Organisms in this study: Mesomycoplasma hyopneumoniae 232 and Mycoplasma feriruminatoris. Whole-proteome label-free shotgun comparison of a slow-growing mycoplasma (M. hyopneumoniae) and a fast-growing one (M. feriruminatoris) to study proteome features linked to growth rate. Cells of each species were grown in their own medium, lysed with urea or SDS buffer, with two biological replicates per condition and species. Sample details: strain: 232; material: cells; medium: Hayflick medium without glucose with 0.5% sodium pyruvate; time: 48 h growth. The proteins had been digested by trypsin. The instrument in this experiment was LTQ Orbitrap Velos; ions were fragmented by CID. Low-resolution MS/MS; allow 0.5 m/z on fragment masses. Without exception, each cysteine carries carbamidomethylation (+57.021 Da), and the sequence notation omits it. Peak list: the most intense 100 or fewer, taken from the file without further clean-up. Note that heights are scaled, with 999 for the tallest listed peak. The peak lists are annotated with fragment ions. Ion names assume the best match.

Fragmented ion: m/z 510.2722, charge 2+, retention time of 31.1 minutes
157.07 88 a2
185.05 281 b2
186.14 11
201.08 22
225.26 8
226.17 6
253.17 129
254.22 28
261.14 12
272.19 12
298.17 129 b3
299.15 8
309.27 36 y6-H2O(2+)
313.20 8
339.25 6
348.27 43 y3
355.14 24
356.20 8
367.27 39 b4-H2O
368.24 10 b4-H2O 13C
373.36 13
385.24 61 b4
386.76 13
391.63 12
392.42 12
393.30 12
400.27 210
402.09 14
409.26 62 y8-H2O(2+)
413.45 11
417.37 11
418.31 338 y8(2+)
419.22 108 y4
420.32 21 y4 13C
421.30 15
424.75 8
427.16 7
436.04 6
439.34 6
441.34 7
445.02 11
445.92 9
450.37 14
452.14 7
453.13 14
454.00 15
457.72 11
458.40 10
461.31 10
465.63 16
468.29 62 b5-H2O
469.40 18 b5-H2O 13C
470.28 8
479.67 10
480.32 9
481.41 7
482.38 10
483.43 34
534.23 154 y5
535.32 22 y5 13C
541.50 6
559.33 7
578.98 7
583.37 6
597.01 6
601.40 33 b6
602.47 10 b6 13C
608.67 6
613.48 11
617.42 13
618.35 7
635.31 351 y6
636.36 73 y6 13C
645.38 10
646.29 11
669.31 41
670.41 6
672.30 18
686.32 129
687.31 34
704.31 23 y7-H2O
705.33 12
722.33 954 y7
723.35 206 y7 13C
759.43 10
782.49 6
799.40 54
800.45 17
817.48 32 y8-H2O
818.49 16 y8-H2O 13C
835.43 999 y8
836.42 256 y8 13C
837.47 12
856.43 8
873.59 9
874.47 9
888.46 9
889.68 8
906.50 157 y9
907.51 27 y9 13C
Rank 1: IAISTDASNK
Conf.: 99%
Could also be: nothing close
Molecular formula: C42H74N12O17; Error: +0.4 ppm; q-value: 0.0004; From protein: Small ribosomal subunit protein bS20 (rpsT, Q601R6); Organism: Mesomycoplasma hyopneumoniae; Neutral mass: 1018.530 Da